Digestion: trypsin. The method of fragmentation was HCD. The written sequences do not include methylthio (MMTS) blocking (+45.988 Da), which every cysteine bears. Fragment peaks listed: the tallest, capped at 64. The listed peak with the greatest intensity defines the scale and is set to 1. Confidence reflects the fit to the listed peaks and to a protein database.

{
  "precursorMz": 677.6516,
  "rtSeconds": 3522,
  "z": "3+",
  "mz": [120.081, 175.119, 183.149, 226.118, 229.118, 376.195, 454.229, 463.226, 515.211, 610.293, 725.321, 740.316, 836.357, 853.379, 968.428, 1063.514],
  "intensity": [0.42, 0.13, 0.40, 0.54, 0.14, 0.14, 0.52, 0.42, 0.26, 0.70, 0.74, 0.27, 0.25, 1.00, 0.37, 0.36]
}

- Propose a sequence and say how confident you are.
  IGDDNPQIDPIQDFSSNR
Confidence: firm
Next best: n/a

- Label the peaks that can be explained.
  m/z 120.081: imm. F
m/z 175.119: y1
m/z 226.118: PQ internal
m/z 229.118: ID internal
m/z 376.195: y3
m/z 454.229: PQID internal
m/z 463.226: y4
m/z 515.211: b5
m/z 610.293: y5
m/z 725.321: y6
m/z 740.316: b7
m/z 836.357: y7-17
m/z 853.379: y7
m/z 968.428: b9
m/z 1063.514: y9

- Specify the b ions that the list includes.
  b5, b7 and b9.

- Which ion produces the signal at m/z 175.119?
  Identity of m/z 175.119: y1 - the last residue (R), charge 1+.